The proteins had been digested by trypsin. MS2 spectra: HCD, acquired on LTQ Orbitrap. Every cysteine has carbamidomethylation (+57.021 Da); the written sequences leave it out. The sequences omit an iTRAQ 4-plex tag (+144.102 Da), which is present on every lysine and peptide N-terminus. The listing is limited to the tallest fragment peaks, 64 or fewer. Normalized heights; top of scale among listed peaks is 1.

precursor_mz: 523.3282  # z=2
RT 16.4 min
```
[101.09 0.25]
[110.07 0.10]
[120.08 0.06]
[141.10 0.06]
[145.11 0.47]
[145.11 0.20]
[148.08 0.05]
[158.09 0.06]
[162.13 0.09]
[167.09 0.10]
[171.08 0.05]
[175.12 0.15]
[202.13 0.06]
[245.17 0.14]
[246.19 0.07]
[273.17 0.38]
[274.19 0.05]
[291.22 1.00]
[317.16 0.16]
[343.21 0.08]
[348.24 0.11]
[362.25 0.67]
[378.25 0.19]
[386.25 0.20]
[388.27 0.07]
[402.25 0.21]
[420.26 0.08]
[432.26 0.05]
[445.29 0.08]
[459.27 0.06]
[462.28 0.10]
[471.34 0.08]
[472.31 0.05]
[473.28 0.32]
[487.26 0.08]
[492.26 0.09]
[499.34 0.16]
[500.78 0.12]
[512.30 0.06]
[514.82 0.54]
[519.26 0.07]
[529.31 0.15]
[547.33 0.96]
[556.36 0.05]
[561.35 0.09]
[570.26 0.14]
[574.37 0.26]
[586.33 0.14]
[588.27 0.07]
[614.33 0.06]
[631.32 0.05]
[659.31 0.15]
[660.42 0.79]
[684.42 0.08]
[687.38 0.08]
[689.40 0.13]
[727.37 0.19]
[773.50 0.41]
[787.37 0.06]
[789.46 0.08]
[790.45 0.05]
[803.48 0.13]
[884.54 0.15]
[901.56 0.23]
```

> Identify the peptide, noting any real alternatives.
QIIGQAK
Confidence: good

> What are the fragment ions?
| m/z | ion |
|---|---|
| 291.22 | y1+ |
| 362.25 | y2+ |
| 547.33 | y4+ |
| 660.42 | y5+ |
| 773.50 | y6+ |
| 273.17 | b1+ |
| 386.25 | b2+ |
| 499.34 | b3+ |
| 556.36 | b4+ |
| 684.42 | b5+ |
| 274.19 | y1-NH3+ |
| 473.28 | y3-NH3+ |
| 245.17 | a1+ |
| 471.34 | a3+ |
| 514.82 | precursor-NH3++ |
| 145.11 | whole tag |

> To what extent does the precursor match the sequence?
The calculated m/z comes out at 523.3340, for an error of -11.1 ppm.

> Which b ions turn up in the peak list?
b1, b2, b3, b4 and b5.

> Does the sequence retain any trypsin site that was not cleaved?
No, none.